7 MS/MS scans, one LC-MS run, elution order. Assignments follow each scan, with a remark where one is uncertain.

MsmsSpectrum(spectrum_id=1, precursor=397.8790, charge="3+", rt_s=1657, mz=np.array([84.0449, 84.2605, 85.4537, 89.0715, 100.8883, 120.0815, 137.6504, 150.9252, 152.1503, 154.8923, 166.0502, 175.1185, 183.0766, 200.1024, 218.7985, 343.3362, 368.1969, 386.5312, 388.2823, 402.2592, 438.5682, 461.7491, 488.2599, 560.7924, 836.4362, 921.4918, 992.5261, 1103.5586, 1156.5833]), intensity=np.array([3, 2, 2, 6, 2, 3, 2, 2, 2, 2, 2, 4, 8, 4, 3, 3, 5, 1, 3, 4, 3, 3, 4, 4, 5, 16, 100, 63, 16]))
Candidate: AQAFEKDRAR [98%]
Modifications: none
Error: -0.4 ppm
Precursor neutral mass: 1190.615 Da
Assigned peaks: y1 +R at 175.1185, y3 +RA at 402.2592, y7 at 921.4918, y8 +A at 992.5261, y9²⁺ +Q at 560.7924, b2 +AQ at 200.1024, y8-NH3²⁺ at 488.2599, y9-NH3 at 1103.5586, b2-NH3 at 183.0766, imm(E-H2O) at 84.0449, imm(F) at 120.0815

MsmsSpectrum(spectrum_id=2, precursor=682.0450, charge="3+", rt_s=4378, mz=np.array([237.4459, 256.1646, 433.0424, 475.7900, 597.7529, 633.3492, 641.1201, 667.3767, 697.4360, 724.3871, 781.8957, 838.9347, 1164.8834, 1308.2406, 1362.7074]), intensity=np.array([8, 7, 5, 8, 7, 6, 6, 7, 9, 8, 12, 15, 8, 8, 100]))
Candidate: AAIILDDKAPASTPSVYRR [60%] / something else [40%]
Precursor neutral mass: 2043.113 Da
Assigned peaks: y13²⁺ at 724.3871, y14²⁺ +D at 781.8957, b3 +AAI at 256.1646

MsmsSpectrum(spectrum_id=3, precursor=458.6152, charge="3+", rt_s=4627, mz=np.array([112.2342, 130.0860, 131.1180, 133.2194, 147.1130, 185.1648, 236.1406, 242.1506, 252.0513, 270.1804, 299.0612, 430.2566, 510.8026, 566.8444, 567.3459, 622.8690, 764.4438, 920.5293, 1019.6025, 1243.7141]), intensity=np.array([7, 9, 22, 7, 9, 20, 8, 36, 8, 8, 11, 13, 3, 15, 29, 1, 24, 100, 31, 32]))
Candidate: LQLVGVGYRAAVK [90%]
Modifications: none
Error: +3.4 ppm
Precursor neutral mass: 1372.824 Da
Assigned peaks: y1 +K at 147.1130, y7 at 764.4438, y9 +GV at 920.5293, y10 +V at 1019.6025, y11²⁺ +L at 566.8444, b2 +LQ at 242.1506, y1-NH3 at 130.0860, y12-NH3 at 1243.7141, internal LVG at 270.1804

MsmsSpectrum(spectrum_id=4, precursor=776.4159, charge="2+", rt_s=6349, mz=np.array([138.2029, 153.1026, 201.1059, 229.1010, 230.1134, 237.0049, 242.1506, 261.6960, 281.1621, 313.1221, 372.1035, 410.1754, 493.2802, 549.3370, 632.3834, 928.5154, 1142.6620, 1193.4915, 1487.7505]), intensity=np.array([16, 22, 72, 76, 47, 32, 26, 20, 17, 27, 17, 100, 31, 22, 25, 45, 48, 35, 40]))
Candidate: ILHEPPLQLTPMY [90%]
Modifications: none
Error: +0.4 ppm
Precursor neutral mass: 1550.817 Da
Assigned peaks: y2 +MY at 313.1221, y3 +P at 410.1754, b4 at 493.2802, b8 at 928.5154, b10 +LT at 1142.6620, internal PPLQL at 549.3370

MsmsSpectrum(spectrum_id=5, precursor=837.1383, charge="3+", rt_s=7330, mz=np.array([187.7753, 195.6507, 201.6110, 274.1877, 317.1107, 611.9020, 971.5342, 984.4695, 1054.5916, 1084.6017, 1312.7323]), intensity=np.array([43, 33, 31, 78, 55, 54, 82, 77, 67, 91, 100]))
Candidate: TTVIALREIEEGLINNQILDVR [60%] / something else [40%]
Precursor neutral mass: 2508.393 Da
Assigned peaks: y2 +VR at 274.1877, y8 at 971.5342, y9 +I at 1084.6017, b12 at 1312.7323

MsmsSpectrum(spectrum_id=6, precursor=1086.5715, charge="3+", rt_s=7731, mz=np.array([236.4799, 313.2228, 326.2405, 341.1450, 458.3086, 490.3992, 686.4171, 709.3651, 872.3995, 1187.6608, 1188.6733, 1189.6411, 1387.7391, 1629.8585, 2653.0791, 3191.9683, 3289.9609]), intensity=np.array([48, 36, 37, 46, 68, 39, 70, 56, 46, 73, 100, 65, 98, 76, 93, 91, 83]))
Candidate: IVILPHQDLC[+57.0215]PDGAVLEAETGETILDVALR [60%] / something else [40%]
Precursor neutral mass: 3256.693 Da
Assigned peaks: y4 at 458.3086, y6 +LD at 686.4171, y11 at 1187.6608, y13 +AE at 1387.7391, y15 +LE at 1629.8585, b3 +IVI at 326.2405, b10 at 1189.6411, internal PDGA at 341.1450, y11 isotope at 1188.6733

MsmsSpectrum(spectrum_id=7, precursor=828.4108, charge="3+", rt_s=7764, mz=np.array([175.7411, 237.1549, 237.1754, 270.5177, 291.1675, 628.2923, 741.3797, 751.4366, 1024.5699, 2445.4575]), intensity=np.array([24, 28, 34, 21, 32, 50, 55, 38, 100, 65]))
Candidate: AIDQAELMADC[+57.0215]QISSVYLALSGK [60%] / something else [40%]
Precursor neutral mass: 2482.211 Da
Assigned peaks: y3 +SGK at 291.1675, y7 at 751.4366, y10 +SSV at 1024.5699, b6 at 628.2923, b7 +L at 741.3797

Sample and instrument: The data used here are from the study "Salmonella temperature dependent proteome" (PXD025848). Taxonomy: Salmonella enterica subsp. enterica serovar Typhimurium str. 14028S. The study examines how Salmonella Typhimurium adapts its proteome to growth outside the host, combining nutrient-rich (LB) or minimal (PCN) medium with growth temperatures from 8 °C to 37 °C. Whole-cell lysates of wild-type cultures at late-log phase were analysed by label-free quantification, with three biological replicates per condition. Each lower temperature was compared with 37 °C in the same medium. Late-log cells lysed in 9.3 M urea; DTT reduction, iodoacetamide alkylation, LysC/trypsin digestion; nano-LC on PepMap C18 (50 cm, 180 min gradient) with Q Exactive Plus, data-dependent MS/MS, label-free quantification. Recorded for this sample: strain: 14028s (NCTC 12023); genotype: wild type; material: whole cell lysate; treatment: growth temperature 20 °C; medium: LB medium. The digesting enzyme was trypsin.